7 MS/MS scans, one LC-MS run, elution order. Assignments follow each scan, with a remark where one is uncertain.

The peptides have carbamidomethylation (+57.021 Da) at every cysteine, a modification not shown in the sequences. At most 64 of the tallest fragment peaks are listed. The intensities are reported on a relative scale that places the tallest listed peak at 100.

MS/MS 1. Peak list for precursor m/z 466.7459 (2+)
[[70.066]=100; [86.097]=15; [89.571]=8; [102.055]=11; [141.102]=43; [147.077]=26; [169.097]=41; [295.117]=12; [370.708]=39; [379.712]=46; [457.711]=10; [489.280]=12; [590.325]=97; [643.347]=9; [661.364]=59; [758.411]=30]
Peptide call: no confident match
Precursor neutral mass: 931.477 Da

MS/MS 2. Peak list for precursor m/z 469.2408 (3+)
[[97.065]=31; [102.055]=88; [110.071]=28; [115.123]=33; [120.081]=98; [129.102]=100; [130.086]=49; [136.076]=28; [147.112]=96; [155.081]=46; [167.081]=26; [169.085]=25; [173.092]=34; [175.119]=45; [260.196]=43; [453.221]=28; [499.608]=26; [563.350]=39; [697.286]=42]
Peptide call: unknown
Precursor neutral mass: 1404.701 Da

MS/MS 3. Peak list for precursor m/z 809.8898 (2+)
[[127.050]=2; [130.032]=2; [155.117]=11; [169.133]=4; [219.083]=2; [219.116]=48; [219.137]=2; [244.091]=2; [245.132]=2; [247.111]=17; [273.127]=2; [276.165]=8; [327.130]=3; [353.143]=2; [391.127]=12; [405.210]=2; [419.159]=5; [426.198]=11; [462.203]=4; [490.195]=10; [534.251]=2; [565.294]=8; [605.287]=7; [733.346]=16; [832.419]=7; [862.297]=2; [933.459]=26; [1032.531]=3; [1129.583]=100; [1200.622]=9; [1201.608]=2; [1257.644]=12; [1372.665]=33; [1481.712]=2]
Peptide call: unassigned
Precursor neutral mass: 1617.765 Da

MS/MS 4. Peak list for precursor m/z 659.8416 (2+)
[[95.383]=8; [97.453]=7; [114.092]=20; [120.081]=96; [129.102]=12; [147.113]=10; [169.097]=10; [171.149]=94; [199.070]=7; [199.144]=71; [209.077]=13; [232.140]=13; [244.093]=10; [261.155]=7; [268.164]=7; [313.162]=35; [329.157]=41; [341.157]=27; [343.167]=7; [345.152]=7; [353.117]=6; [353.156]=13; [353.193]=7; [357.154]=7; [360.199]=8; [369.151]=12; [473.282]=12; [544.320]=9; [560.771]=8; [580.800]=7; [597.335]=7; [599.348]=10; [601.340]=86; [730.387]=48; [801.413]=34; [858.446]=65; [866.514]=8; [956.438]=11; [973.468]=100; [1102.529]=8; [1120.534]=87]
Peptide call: no peptide assigned
Precursor neutral mass: 1317.669 Da

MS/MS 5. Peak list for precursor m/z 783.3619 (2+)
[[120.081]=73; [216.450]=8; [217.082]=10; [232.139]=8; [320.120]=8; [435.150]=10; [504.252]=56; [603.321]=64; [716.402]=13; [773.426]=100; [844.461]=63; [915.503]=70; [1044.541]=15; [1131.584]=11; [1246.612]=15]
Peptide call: no peptide assigned
Precursor neutral mass: 1564.709 Da

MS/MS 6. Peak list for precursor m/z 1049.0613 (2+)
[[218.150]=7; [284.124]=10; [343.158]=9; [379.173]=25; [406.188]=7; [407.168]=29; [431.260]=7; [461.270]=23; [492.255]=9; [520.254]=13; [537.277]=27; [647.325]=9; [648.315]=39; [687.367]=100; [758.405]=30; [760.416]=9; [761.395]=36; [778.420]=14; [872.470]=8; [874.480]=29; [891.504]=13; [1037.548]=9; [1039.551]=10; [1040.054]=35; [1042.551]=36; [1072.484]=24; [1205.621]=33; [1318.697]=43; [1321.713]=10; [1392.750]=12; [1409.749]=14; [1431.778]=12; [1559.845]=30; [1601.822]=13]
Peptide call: no confident match
Precursor neutral mass: 2096.108 Da

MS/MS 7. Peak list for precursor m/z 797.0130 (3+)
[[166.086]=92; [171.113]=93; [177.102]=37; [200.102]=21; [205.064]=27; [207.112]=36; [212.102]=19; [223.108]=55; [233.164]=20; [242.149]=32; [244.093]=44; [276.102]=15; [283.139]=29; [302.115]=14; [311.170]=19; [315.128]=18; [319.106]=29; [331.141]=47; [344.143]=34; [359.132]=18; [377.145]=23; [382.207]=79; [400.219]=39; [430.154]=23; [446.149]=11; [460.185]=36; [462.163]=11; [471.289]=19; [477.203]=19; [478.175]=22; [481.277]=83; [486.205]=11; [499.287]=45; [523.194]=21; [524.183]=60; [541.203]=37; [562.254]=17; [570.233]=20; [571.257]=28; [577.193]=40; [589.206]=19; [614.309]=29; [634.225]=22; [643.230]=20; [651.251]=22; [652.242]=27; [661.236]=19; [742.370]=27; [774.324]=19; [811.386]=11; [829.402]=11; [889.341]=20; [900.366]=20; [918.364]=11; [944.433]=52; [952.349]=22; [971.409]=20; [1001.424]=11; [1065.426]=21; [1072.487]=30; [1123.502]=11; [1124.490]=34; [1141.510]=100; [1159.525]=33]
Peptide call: no peptide assigned
Precursor neutral mass: 2388.017 Da

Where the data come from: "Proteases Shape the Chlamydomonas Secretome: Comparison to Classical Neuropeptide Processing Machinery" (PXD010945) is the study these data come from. Taxon: Chlamydomonas reinhardtii. Experimental condition: material: soluble secretome of mating gametes; extract: SDS-PAGE gel slice, tryptic digest. The peptides come from proteins digested with trypsin. The experiment used Orbitrap Fusion as its mass spectrometer.